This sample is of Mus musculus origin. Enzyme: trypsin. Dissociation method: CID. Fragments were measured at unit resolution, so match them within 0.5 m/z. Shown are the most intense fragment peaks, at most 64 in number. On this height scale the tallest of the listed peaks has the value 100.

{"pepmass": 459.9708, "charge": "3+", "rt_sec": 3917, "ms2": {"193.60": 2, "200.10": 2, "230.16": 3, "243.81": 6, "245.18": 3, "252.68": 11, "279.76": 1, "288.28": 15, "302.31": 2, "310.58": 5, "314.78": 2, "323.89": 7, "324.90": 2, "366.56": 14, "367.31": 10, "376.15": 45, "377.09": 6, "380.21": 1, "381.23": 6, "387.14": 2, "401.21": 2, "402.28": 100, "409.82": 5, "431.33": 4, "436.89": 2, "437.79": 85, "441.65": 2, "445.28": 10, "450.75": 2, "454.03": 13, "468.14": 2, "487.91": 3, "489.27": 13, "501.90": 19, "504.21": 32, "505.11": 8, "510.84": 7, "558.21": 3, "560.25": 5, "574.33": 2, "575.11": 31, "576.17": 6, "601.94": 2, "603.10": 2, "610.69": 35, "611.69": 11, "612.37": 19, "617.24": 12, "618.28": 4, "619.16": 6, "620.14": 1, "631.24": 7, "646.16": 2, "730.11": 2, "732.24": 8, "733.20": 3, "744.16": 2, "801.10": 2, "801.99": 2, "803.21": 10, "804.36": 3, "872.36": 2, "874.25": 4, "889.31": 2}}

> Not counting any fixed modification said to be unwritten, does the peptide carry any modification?
Yes. On the peptide: a TMT 6/10/11-plex tag on the N-terminus and a TMT 6/10/11-plex tag on K8.

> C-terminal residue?
K (lysine).

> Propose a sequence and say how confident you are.
[TMT6plex]-RVYLGALK[TMT6plex], very strong

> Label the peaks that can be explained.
[(376.15, "y1+"), (501.90, "b7++"), (454.03, "parent-H2O+++"), (489.27, "y2+"), (617.24, "y4+"), (445.28, "b6++"), (631.24, "b3-NH3+"), (377.09, "y1+ iso1"), (381.23, "b4++"), (409.82, "b5++"), (560.25, "y3+"), (618.28, "y4+ iso1")]

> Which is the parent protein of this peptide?
Pre-mRNA-processing-splicing factor 8 (Prpf8, Q99PV0), residues 86 to 93.